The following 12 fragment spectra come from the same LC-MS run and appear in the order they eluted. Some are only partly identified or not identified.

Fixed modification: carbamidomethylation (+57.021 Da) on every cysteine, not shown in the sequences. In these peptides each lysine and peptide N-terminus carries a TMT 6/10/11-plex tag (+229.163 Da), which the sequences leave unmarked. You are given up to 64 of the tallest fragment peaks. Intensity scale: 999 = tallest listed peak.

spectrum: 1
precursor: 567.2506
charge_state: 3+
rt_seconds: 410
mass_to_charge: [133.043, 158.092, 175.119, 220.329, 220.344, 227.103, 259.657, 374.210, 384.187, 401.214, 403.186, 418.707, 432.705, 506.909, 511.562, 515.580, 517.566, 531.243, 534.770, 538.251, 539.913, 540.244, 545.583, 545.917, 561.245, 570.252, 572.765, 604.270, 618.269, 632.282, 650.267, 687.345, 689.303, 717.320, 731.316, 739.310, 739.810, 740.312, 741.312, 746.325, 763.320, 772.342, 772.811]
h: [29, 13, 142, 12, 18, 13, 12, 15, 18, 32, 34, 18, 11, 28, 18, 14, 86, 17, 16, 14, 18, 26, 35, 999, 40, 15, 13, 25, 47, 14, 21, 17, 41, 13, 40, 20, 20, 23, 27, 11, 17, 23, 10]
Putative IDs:
  RCGTCM[+15.9949]GACPER (prob. 0.99)
Modified residues: oxidation on M6
Chemical formula: C61[13C]4H111N22[15N]O22S4
Calculated monoisotopic mass: 1698.7261 Da
Intensity explained: 69%
Assignments:
133.043 → C(cam) immonium
158.092 → y1-NH3
175.119 → y1
384.187 → y3-NH3
401.214 → y3
432.705 → b5^2
545.917 → prec-CH4SO^3
561.245 → y4
570.252 → b8^2
632.282 → y5
650.267 → b9^2
687.345 → b4-NH3
689.303 → y6
763.320 → b11^2
772.342 → y7-CH4SO

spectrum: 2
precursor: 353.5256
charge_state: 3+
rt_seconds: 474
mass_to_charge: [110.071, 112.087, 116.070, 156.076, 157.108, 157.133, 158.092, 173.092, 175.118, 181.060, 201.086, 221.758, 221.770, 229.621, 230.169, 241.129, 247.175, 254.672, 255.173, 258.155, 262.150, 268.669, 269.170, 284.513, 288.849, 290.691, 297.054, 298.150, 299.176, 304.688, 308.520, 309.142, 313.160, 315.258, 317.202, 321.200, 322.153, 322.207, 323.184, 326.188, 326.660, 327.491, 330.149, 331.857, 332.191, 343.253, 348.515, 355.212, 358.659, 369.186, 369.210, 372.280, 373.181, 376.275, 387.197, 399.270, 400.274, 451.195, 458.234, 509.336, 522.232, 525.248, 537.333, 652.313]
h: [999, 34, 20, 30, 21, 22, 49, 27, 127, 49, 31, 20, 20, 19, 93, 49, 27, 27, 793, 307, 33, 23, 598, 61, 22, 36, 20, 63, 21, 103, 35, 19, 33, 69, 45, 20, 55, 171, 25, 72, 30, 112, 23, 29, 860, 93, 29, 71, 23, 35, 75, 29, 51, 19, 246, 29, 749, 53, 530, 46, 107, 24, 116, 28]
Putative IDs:
  IGHAEM[+15.9949]R (prob. 0.99)
Modified residues: oxidation on M6
Chemical formula: C41[13C]4H76N13[15N]O13S
Calculated monoisotopic mass: 1057.5542 Da
Intensity explained: 73%
Assignments:
110.071 → H immonium
112.087 → R-NH3 immonium
157.108 → y1-H2O
158.092 → y1-NH3
173.092 → AE-CO internal
175.118 → y1
201.086 → AE internal
230.169 → intact tag
258.155 → y2-CH4SO
269.170 → b3^2
298.150 → y5-CH4SO^2
304.688 → b4^2
315.258 → a1
322.153 → y2
326.660 → y6-CH4SO^2
330.149 → y5^2
332.191 → prec-CH4SO^3
343.253 → b1
358.659 → y6^2
369.210 → b5^2
372.280 → a2
387.197 → y3-CH4SO
400.274 → b2
451.195 → y3
458.234 → y4-CH4SO
509.336 → a3
522.232 → y4
537.333 → b3
652.313 → y6-CH4SO

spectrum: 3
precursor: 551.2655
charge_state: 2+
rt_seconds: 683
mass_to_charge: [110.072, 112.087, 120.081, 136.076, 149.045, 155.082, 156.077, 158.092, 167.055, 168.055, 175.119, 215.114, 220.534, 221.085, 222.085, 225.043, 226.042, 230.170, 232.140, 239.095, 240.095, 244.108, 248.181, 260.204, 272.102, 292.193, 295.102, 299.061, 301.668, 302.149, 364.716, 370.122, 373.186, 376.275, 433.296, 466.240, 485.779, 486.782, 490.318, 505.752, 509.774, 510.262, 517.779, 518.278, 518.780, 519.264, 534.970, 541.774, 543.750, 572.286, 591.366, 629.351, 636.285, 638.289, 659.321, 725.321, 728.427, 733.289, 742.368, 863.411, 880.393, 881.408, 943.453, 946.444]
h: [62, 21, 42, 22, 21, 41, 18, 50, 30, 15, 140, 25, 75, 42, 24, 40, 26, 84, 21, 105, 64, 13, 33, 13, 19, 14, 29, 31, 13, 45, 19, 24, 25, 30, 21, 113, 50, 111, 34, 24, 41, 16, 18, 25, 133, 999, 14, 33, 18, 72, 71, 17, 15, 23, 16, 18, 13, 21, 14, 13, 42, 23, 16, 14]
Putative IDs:
  M[+15.9949]SGDSFGR (prob. 0.90)
Modified residues: oxidation on M1
Chemical formula: C42[13C]4H73N12[15N]O16S
Calculated monoisotopic mass: 1100.5123 Da
Intensity explained: 50%
Assignments:
112.087 → R-NH3 immonium
120.081 → F immonium
158.092 → y1-NH3
175.119 → y1
215.114 → y2-NH3
230.170 → intact tag
232.140 → y2
466.240 → y4
519.264 → prec-CH4SO^2
572.286 → b4-CH4SO
636.285 → b4
638.289 → y6
659.321 → b5-CH4SO
725.321 → y7
863.411 → b7-CH4SO

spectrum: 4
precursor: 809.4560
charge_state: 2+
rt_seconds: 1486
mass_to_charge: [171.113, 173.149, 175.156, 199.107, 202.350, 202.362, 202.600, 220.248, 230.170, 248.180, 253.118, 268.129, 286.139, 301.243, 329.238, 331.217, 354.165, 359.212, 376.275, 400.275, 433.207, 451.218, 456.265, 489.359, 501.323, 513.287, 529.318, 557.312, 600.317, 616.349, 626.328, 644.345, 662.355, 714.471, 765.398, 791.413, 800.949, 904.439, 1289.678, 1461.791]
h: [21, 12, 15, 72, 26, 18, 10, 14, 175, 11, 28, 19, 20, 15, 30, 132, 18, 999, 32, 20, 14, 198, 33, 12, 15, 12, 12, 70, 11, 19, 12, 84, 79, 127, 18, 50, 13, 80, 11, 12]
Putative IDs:
  VATCQDPQLK (prob. 0.90)
Modified residues: only the fixed ones
Chemical formula: C64[13C]8H122N16[15N]2O21S
Calculated monoisotopic mass: 1616.8962 Da
Intensity explained: 20%
Assignments:
230.170 → intact tag
301.243 → a1
329.238 → b1
376.275 → y1
400.275 → b2
489.359 → y2
501.323 → b3
714.471 → y4
904.439 → b6
1289.678 → y9

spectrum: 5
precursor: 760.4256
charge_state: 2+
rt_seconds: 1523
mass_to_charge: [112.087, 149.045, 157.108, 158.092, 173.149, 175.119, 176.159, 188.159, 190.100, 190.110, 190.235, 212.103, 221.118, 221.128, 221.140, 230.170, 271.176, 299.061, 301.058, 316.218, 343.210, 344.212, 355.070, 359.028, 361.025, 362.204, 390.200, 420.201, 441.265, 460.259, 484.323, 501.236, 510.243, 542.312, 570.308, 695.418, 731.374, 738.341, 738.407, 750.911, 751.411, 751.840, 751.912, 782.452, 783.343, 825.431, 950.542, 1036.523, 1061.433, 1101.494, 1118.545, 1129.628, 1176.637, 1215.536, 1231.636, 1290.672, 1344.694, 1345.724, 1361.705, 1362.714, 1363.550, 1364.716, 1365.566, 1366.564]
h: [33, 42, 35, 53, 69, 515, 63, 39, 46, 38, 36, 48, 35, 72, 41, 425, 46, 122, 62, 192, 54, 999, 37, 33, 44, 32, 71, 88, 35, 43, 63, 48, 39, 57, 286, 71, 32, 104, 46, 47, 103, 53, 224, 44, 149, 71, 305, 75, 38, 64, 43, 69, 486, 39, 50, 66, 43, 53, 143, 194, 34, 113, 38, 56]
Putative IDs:
  NPEPASPNPLVR (prob. 0.99)
Modified residues: only the fixed ones
Chemical formula: C64[13C]4H111N18[15N]O20
Calculated monoisotopic mass: 1518.8357 Da
Intensity explained: 61%
Assignments:
112.087 → R-NH3 immonium
157.108 → y1-H2O
158.092 → y1-NH3
175.119 → y1
212.103 → PN internal
230.170 → intact tag
316.218 → a1
344.212 → b1
441.265 → b2
484.323 → y4
542.312 → a3
570.308 → b3
695.418 → y6
751.411 → prec-H2O^2
751.912 → prec-NH3^2
782.452 → y7
825.431 → b6
950.542 → y9
1036.523 → b8
1176.637 → y11
1345.724 → b11
Probable second peptide in the scan: TEYDSFEGGMR [z=2] - y4 420.201, b2 460.259, y7 783.343, y9 1061.433, b7 1101.494, b9 1215.536

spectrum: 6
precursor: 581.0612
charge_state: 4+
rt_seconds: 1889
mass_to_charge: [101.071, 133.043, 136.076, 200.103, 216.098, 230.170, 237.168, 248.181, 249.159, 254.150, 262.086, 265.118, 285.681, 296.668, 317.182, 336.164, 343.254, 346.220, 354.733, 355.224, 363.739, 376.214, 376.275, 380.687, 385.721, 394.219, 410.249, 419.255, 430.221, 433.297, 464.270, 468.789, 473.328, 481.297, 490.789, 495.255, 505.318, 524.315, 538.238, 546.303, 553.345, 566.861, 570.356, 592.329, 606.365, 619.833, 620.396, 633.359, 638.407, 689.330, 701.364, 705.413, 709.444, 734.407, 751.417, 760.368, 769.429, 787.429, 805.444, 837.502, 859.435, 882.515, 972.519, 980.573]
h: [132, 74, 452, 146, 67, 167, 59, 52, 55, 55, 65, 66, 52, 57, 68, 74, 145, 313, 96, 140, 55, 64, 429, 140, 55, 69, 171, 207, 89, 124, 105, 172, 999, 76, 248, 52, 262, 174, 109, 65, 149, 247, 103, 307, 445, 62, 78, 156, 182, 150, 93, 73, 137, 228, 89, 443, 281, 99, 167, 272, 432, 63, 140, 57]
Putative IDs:
  AYQISQYEEPIAEHGK (prob. 0.99)
Modified residues: only the fixed ones
Chemical formula: C99[13C]8H163N23[15N]2O32
Calculated monoisotopic mass: 2320.2105 Da
Intensity explained: 24%
Assignments:
101.071 → Q immonium
136.076 → Y immonium
230.170 → intact tag
285.681 → y3^2
376.275 → y1
385.721 → y5^2
433.297 → y2
464.270 → b2
490.789 → y7^2
546.303 → y8-H2O^2
570.356 → y3
592.329 → b3
619.833 → y9^2
701.364 → y10^2
705.413 → b4
980.573 → y7
Probable second peptide in the scan: DDATGAVLYTEK [z=3] - y2 505.318, y3 606.365, b5 689.330, b6 760.368, y4 769.429, b7 859.435, y5 882.515, b8 972.519

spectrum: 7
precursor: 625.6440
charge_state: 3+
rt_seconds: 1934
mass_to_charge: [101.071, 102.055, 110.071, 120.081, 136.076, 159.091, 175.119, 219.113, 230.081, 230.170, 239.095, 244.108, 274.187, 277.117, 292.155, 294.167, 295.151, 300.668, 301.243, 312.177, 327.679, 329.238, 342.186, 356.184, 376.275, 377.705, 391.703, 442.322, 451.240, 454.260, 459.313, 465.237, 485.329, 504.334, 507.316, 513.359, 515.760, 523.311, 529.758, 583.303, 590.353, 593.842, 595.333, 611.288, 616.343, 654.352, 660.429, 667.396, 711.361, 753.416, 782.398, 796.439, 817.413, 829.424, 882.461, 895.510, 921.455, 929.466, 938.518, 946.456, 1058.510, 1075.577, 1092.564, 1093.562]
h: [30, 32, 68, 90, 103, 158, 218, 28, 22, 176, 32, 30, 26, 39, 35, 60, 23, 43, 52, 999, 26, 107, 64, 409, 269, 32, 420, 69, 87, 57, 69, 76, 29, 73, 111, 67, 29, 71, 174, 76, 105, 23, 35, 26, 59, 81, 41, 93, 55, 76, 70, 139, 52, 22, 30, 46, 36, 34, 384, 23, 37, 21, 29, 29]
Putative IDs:
  SHEQAFEYM[+15.9949]MK (prob. 0.55)
  SHEQAFEYMM[+15.9949]K (prob. 0.45)
The doubt is over which residue is modified.
Assignments (first sequence):
101.071 → Q immonium
102.055 → E immonium
110.071 → H immonium
120.081 → F immonium
136.076 → Y immonium
230.170 → intact tag
292.155 → b3^2
327.679 → y3^2
356.184 → b4^2
376.275 → y1
391.703 → b5^2
454.260 → b2
465.237 → b6^2
507.316 → y2
529.758 → b7^2
583.303 → b3
590.353 → y3-CH4SO
611.288 → b8^2
654.352 → y3
711.361 → b4
753.416 → y4-CH4SO
782.398 → b5
817.413 → y4
882.461 → y5-CH4SO
929.466 → b6
946.456 → y5
1058.510 → b7
Probable second peptide in the scan: VLAFYDHR [z=2] - y1 175.119, y2 312.177, b2 442.322, b3 513.359, b4 660.429, y7 921.455, b6 938.518, b7 1075.577

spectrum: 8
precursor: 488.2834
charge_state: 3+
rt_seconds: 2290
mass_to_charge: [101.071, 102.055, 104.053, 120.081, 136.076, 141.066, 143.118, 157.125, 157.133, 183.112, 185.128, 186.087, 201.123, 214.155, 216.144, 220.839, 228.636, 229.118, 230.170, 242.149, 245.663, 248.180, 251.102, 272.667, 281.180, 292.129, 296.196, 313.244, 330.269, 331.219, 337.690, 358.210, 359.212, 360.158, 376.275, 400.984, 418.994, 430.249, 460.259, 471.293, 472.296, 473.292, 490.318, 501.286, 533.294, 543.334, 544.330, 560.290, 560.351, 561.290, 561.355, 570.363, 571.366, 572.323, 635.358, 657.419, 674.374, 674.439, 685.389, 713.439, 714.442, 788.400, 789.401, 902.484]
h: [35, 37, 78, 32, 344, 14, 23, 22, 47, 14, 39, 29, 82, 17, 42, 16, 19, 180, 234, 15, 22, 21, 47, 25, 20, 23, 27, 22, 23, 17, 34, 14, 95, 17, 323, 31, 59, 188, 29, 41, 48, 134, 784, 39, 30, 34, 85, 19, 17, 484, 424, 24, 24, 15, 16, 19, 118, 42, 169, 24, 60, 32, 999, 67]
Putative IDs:
  EAMLDLANK (prob. 0.99)
Modified residues: only the fixed ones
Chemical formula: C58[13C]8H113N13[15N]2O19S
Calculated monoisotopic mass: 1461.8267 Da
Intensity explained: 75%
Assignments:
102.055 → E immonium
104.053 → M immonium
157.133 → LA-CO internal
185.128 → LA internal
186.087 → AN internal
201.123 → LD-CO internal
229.118 → LD internal
230.170 → intact tag
245.663 → y2^2
272.667 → y3-NH3^2
281.180 → y3^2
331.219 → a1
359.212 → b1
360.158 → MLD internal
376.275 → y1
430.249 → b2
473.292 → y2-NH3
490.318 → y2
533.294 → a3
544.330 → y3-NH3
561.290 → b3
561.355 → y3
674.374 → b4
674.439 → y4
789.401 → b5
902.484 → b6

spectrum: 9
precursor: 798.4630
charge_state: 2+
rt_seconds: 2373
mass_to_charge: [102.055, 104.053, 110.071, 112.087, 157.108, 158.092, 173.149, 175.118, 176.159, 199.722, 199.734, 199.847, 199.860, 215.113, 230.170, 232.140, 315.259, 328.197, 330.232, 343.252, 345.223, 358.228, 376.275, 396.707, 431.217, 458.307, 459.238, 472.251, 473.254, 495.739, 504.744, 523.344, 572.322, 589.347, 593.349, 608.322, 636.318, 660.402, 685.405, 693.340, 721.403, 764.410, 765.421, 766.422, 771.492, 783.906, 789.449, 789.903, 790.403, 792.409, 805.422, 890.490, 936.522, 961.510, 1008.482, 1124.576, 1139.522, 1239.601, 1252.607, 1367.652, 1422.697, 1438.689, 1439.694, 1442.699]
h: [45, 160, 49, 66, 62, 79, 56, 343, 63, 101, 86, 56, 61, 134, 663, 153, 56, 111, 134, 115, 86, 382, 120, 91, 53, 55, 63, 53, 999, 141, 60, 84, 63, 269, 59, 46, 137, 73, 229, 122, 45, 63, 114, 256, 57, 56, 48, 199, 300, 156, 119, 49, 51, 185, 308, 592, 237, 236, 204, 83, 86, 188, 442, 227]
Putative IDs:
  ISYLTEHFK (prob. 0.90)
Modified residues: only the fixed ones
Chemical formula: C70[13C]8H120N14[15N]2O19
Calculated monoisotopic mass: 1594.9125 Da
Intensity explained: 14%
Assignments:
102.055 → E immonium
110.071 → H immonium
230.170 → intact tag
315.259 → a1
343.252 → b1
376.275 → y1
523.344 → y2
593.349 → b3
660.402 → y3
789.449 → y4
890.490 → y5
936.522 → b6

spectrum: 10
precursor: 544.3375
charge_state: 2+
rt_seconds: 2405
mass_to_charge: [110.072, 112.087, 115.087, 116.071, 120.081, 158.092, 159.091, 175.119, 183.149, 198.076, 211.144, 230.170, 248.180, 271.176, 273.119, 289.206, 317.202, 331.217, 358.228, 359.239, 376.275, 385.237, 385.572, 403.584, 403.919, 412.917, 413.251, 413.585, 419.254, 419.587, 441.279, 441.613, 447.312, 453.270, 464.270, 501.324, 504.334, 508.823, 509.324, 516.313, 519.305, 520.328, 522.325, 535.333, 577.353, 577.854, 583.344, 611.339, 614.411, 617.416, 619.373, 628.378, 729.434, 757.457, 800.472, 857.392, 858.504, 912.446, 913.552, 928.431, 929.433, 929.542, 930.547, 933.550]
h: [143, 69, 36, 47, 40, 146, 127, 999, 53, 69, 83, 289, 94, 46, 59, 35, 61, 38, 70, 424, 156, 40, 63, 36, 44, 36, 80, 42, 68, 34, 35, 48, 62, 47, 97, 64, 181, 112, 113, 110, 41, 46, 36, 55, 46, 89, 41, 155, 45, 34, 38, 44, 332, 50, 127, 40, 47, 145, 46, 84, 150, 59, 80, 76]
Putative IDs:
  TGLLDALR (prob. 0.99)
Modified residues: only the fixed ones
Chemical formula: C45[13C]4H87N12[15N]O14
Calculated monoisotopic mass: 1086.6600 Da
Intensity explained: 43%
Assignments:
112.087 → R-NH3 immonium
158.092 → y1-NH3
175.119 → y1
230.170 → intact tag
271.176 → y2-NH3
331.217 → b1
359.239 → y3
501.324 → b3
535.333 → prec-H2O^2
614.411 → b4
729.434 → b5
757.457 → y7
800.472 → b6
913.552 → b7

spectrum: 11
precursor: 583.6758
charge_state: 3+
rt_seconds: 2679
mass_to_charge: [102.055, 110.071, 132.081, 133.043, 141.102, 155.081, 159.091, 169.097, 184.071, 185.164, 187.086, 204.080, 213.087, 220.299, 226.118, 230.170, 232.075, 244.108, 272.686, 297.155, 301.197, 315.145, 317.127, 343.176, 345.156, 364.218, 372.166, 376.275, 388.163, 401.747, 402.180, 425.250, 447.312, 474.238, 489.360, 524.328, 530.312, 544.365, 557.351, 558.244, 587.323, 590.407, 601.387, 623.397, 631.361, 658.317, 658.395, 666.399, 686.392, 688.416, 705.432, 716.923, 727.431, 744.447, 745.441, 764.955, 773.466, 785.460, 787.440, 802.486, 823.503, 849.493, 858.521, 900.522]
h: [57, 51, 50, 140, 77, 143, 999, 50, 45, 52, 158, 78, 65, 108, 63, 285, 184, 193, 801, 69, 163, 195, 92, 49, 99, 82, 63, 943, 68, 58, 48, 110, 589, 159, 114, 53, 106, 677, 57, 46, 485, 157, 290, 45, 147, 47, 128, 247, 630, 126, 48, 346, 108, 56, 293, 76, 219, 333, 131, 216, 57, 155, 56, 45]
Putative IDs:
  DLVTELPEVHVLR (prob. 0.90)
Modified residues: only the fixed ones
Chemical formula: C76[13C]4H134N19[15N]O23
Calculated monoisotopic mass: 1748.0035 Da
Intensity explained: 9%
Assignments:
102.055 → E immonium
110.071 → H immonium
230.170 → intact tag
425.250 → y7^2
524.328 → y4
557.351 → b3
623.397 → y5
658.395 → b4
787.440 → b5
849.493 → y7
900.522 → b6
Probable second peptide in the scan: DELVVLTGKDPDTLK [z=4] - y1 376.275, b2 474.238, y2 489.360, b3 587.323, y3 590.407, b4 686.392, y4 705.432, b5 785.460, y5 802.486

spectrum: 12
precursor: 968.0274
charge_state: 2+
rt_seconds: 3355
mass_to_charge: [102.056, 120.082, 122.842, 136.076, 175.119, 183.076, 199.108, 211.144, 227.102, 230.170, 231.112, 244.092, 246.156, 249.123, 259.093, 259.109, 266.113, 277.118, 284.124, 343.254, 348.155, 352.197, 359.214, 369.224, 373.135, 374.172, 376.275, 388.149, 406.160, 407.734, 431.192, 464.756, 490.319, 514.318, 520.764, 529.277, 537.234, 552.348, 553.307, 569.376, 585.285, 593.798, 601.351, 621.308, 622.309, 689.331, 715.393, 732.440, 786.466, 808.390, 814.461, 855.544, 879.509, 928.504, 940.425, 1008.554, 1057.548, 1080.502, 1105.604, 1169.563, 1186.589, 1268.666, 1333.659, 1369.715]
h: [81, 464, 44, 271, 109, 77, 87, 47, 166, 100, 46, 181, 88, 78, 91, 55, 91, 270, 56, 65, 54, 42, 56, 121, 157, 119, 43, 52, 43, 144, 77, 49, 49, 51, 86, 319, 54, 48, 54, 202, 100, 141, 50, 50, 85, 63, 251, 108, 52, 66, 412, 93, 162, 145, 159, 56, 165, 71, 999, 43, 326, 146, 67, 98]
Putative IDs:
  ETGGDIYDFILIPPR (prob. 0.90)
Modified residues: only the fixed ones
Chemical formula: C87[13C]4H140N19[15N]O26
Calculated monoisotopic mass: 1934.0352 Da
Intensity explained: 18%
Assignments:
102.056 → E immonium
120.082 → F immonium
136.076 → Y immonium
175.119 → y1
230.170 → intact tag
352.197 → y3-NH3
359.214 → b1
369.224 → y3
689.331 → b5
855.544 → y7
1080.502 → b8
Probable second peptide in the scan: LGGGSNVNEEFEATYPEFYPLIAR [z=3] - y2 246.156, b4 514.318, y5 569.376, b5 601.351, b6 715.393, y6 732.440, b7 814.461, y7 879.509, b8 928.504, y8 1008.554, b9 1057.548, y9 1105.604, b10 1186.589, y10 1268.666, b11 1333.659, y11 1369.715

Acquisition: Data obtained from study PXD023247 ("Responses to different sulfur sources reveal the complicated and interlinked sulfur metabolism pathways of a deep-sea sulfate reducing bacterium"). Sampled organism(s): Oceanidesulfovibrio marinus. The enzyme used for digestion was trypsin. MS instrument: Q Exactive Plus | fragmentation: HCD.